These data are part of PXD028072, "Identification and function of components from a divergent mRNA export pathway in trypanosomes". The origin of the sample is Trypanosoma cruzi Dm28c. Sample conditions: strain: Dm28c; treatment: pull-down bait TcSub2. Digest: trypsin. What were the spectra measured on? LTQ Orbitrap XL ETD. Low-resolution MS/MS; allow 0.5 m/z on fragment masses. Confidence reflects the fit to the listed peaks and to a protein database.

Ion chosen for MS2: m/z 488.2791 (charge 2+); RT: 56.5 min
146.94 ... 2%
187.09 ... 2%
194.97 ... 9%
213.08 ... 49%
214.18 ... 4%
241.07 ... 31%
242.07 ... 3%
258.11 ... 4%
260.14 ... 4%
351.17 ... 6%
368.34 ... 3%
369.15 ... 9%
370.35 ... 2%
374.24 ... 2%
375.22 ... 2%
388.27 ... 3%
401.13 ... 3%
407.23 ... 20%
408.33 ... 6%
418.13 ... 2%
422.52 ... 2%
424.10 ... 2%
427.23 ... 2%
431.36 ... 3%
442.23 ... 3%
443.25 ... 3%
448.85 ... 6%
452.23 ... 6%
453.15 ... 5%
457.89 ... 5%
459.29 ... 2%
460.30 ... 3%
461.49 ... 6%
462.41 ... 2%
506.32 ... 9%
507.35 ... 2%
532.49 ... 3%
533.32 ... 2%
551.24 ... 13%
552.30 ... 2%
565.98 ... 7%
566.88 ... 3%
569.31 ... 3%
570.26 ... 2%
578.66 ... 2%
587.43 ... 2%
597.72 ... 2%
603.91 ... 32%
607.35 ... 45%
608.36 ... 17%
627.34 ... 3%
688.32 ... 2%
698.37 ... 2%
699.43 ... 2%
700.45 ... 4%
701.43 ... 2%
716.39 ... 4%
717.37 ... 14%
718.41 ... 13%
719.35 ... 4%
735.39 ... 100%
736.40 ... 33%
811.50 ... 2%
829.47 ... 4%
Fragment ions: y2 +LK (260.14), y3 +F (407.23), y4 +V (506.32), y5 +T (607.35), y6 +Q (735.39), b2 +[Delta:H(2)C(2)]-DV (241.07), b3 +Q (369.15), b5 +TV (569.31), b6 +F (716.39), b7 +L (829.47), y6-H2O (717.37), b3-H2O (351.17), b4-H2O (452.23), b5-H2O (551.24), b7-H2O (811.50), a2 (213.08), a4 (442.23), y3 13C (408.33), y4 13C (507.35), y5 13C (608.36), y6 13C (736.40)
First choice: [Delta:H(2)C(2)]-DVQTVFLK (0.65)
Neutral mass: 974.544 Da